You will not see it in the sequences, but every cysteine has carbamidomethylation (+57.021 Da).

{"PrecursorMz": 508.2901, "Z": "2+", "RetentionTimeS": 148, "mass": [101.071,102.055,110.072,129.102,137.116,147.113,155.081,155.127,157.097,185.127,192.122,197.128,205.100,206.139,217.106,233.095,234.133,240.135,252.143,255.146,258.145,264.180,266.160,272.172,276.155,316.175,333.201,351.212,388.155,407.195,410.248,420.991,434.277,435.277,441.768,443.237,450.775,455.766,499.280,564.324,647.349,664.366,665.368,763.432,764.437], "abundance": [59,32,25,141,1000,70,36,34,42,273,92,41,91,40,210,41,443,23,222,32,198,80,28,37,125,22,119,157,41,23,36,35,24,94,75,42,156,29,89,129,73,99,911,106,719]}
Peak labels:
y(1)	185.127
y(3)	435.277
y(4)	564.324
y(5)	665.368
y(6)	764.437
y(7)^2+	450.775
b(2)	252.143
b(3)	351.212
y(7)-H2O^2+	441.768
b(2)-H2O	234.133
b(3)-H2O	333.201
p-H2O^2+	499.280
Imm-E	102.055
Match: DK[+8.0142]VTENK[+8.0142]R[+10.0083] (99%)
Mods: a heavy SILAC label on K2, a heavy SILAC label on K7 and a heavy SILAC label on R8 | Calculated mass: 1014.5668 Da | Precursor mass error: -1.2 ppm | Explained intensity: 53% | From protein: Proliferation marker protein Ki-67 (MKI67, P46013) | Residues: 3147-3154 | Protein's organism: Homo sapiens | Order not shown by the fragments: N6-K7

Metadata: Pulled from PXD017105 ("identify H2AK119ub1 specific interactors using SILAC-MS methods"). Biological source: Homo sapiens. Enzyme: trypsin. Instrument = Q Exactive; fragmentation = HCD.